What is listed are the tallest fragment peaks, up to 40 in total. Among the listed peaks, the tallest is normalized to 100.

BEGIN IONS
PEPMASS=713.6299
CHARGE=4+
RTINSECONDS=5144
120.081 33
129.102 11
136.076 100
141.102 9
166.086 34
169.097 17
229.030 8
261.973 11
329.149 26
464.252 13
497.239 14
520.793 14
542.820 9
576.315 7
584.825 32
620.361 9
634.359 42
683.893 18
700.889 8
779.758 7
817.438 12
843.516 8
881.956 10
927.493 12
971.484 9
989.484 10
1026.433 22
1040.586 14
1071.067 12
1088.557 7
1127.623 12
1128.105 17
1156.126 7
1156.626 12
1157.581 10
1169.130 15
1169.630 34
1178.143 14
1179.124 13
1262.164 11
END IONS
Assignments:
m/z 120.081: immonium F
m/z 136.076: immonium Y
m/z 141.102: internal PA-CO
m/z 166.086: y1
m/z 169.097: internal PA
m/z 329.149: y2
m/z 464.252: b9++
m/z 497.239: y4
m/z 520.793: b10++
m/z 576.315: b11-NH3++
m/z 584.825: b11++
m/z 634.359: b12++
m/z 683.893: b13++
m/z 927.493: b9
m/z 1040.586: b10
m/z 1071.067: b20++
m/z 1127.623: b21++
m/z 1169.130: b22-H2O++
m/z 1169.630: b22-NH3++
m/z 1178.143: b22++
m/z 1262.164: b24++
Candidates:
1. KNRPSSGSLIQVVTTEGRTELTPAYF (90%)
Mods: none; Elemental formula: C125H203N35O41; Calculated monoisotopic mass: 2850.4876 Da; Error: +1.0 ppm; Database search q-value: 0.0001; From protein: Dihydropteridine reductase (QDPR, P09417); Protein positions: 219-244; Species: Homo sapiens; Neutral mass: 2850.490 Da; Residues whose order the peaks leave open: K1-L9, T14-E20, P23-A24

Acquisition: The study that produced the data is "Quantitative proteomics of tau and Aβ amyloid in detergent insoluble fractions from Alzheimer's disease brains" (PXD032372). The biological source of the sample is Homo sapiens. Sample conditions: material: frontal cortex; clinical group: Alzheimer's disease. Proteins were digested with Lys-N. Fragmentation by HCD; spectra measured on Orbitrap Eclipse.